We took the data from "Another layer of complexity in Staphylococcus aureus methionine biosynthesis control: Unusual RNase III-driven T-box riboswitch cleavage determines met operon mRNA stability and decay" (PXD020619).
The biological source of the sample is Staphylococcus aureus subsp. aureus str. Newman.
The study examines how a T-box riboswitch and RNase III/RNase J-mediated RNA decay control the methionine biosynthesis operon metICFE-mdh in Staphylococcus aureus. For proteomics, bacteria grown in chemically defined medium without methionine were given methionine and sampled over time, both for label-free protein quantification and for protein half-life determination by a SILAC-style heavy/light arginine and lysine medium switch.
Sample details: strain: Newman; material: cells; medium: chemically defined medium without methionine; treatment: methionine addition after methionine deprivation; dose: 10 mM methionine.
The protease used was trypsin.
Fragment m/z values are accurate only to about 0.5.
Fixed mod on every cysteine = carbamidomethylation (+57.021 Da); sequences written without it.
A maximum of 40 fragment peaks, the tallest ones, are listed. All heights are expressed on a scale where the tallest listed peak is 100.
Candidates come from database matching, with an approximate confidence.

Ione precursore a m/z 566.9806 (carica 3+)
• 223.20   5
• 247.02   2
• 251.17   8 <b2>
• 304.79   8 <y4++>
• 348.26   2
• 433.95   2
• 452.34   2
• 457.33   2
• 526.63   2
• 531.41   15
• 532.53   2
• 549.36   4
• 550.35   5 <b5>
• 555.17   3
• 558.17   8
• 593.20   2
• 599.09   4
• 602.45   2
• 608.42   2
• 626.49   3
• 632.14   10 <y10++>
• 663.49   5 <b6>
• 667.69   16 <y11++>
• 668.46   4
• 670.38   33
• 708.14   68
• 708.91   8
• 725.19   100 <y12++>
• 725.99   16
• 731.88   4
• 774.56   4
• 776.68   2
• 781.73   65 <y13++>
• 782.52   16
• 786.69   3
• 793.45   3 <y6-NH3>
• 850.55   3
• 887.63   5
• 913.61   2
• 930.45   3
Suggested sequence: HLDAIIILSDYNRR [very high]
Mods: none
Elemental formula: C75H123N23O22
Calculated monoisotopic mass: 1697.9213 Da
Precursor mass error: -0.8 ppm
Backbone bonds with an ion: 7 of 13
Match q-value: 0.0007
Precursor neutral mass: 1697.920 Da
Residues the ladder does not order: I7-D10, Y11-R14